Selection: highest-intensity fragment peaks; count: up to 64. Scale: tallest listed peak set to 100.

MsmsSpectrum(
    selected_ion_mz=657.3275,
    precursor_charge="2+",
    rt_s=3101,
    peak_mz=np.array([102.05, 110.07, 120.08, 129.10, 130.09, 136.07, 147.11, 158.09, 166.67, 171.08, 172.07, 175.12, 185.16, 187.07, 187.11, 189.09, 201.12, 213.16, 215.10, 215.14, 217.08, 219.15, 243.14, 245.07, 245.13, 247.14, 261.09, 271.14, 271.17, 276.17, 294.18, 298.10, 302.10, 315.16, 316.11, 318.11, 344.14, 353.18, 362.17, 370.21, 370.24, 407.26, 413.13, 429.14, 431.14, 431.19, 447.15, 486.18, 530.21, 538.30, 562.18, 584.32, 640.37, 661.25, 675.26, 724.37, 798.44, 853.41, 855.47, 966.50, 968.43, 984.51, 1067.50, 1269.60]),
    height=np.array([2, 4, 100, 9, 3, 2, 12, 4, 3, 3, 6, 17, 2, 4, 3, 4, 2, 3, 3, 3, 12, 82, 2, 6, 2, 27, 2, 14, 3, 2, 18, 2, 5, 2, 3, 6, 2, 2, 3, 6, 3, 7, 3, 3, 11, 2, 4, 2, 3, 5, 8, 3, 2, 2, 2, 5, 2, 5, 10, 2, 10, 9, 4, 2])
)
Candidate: VFVDEGEMIFK (99%)
Formula: C61H92N12O18S | Calculated monoisotopic mass: 1312.6373 Da | Precursor mass error: +2.4 ppm | Intensity explained: 72% | Protein match: Synaptotagmin-like protein 4 (SYTL4, Q96C24) | Residues: 249-259 | Organism: Homo sapiens | Order taken from the database: V1-F2, G6-E7
Annotated peaks:
102.05,imm. E
120.08,imm. F
129.10,y1-H2O
130.09,y1-NH3
147.11,y1
187.07,internal-EG
187.11,internal-VD-CO
215.10,internal-VD
217.08,internal-DE-CO
219.15,a2
245.07,internal-DE
245.13,internal-MI
247.14,b2
261.09,internal-EM
276.17,y2-H2O
294.18,y2
298.10,internal-EGE-H2O
302.10,internal-DEG
316.11,internal-EGE
318.11,internal-GEM
344.14,internal-VDE
362.17,internal-FVD
407.26,y3
431.14,internal-DEGE
431.19,internal-GEMI
447.15,internal-EGEM
538.30,y4
724.37,y6
853.41,y7
968.43,y8
1067.50,y9

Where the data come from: Sample: Homo sapiens. Experimental condition: clinical group: histologically normal; time: adult; material: platelets; extract: basic reversed-phase peptide fractionation; method: basic reversed-phase fractionation, LTQ Orbitrap Velos; fraction: 12. The method of fragmentation was HCD.